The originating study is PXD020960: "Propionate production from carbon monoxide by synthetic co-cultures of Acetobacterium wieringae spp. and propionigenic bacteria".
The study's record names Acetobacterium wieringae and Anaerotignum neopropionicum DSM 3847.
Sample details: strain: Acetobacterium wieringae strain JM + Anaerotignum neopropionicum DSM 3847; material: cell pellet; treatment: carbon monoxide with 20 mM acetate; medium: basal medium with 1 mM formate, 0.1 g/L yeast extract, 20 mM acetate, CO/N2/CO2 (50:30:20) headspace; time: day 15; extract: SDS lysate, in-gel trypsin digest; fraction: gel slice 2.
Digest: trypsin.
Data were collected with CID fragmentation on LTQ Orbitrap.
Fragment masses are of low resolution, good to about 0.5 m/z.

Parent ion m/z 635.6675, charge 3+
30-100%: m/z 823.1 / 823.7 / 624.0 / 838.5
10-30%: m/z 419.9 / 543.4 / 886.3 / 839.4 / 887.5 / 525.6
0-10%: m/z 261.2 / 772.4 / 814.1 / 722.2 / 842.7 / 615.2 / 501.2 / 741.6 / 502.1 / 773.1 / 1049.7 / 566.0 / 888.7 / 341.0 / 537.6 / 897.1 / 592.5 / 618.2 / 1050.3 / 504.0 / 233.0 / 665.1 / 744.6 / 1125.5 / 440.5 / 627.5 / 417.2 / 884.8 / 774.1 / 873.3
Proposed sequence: IFTTDVVQYPGMIHVGK, 99%
Modifications: none
Chemical formula: C88H137N21O24S
Error: -3.1 ppm
Intensity explained: 50%
Bond coverage: 8 of 16
Measured neutral mass: 1903.981 Da
Residues the ladder does not order: I1-F2, D5-V6, V7-Q8, G11-I13, H14-K17
Peak assignments:
  261.2 b_2
  419.9 y_8++
  440.5 y_4
  501.2 y_9++
  525.6 b_9-H2O++
  543.4 y_15-H2O+++ or y_15-NH3+++
  615.2 y_11++
  722.2 y_13++
  741.6 y_7
  772.4 y_14++
  814.1 y_15-H2O++
  823.1 y_15++
  838.5 y_8
  839.4 y_8 isotope
  842.7 b_15-H2O++